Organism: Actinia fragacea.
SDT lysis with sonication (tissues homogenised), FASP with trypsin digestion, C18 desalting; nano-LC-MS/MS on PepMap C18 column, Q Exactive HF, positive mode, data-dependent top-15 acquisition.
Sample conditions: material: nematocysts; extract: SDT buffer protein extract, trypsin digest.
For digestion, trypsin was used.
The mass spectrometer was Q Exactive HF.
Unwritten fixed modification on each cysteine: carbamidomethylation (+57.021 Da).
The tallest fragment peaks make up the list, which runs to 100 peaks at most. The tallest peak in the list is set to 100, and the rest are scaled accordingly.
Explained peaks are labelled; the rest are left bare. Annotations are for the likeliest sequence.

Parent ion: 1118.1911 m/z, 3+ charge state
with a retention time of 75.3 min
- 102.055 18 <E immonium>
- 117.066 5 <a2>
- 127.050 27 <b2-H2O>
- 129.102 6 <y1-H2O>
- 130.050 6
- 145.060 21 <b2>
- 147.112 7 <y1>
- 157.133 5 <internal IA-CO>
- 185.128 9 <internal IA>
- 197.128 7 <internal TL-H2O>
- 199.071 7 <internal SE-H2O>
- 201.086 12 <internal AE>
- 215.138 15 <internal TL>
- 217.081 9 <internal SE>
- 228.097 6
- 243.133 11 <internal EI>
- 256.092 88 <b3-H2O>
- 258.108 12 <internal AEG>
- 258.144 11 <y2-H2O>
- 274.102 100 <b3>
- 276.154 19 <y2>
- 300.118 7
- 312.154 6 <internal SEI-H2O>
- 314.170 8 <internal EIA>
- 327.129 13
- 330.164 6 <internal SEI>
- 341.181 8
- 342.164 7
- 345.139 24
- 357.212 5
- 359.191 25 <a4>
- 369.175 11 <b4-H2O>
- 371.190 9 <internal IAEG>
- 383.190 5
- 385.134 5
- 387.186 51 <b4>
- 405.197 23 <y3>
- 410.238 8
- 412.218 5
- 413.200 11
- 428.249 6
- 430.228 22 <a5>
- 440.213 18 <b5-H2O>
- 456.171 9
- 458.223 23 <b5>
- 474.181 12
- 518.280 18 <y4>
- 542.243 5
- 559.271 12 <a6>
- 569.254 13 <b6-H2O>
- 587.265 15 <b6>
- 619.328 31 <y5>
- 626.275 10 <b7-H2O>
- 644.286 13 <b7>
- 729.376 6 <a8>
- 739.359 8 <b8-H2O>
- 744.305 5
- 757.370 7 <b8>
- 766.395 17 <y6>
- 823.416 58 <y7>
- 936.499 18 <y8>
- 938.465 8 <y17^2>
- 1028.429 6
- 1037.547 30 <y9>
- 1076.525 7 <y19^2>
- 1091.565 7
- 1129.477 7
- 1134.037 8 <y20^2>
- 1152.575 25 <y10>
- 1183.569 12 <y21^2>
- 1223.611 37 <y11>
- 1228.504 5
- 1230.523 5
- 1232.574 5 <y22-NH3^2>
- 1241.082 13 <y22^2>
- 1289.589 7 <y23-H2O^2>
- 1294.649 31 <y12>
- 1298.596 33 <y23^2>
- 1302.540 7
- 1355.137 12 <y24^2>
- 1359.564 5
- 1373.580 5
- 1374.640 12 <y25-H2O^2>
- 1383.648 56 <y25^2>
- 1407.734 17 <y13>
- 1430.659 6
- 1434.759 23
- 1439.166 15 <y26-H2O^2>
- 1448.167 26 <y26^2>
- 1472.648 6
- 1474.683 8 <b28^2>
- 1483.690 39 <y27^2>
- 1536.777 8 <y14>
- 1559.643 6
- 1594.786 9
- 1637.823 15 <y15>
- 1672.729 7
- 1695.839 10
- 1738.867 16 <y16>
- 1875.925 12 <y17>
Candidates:
  GSEIAEGIDDVDEFHTTELAADTLGFTIEEK (prob. 0.99)
Modified residues: none; Precursor error: -0.1 ppm; Intensity explained: 83%; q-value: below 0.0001; Source protein: Myosin heavy chain, striated muscle-like isoform X1 (LOC116299520, A0A6P8IE54); Protein positions: 313-343; Observed mass: 3351.551 Da; Order taken from the database: G1-S2, E13-F14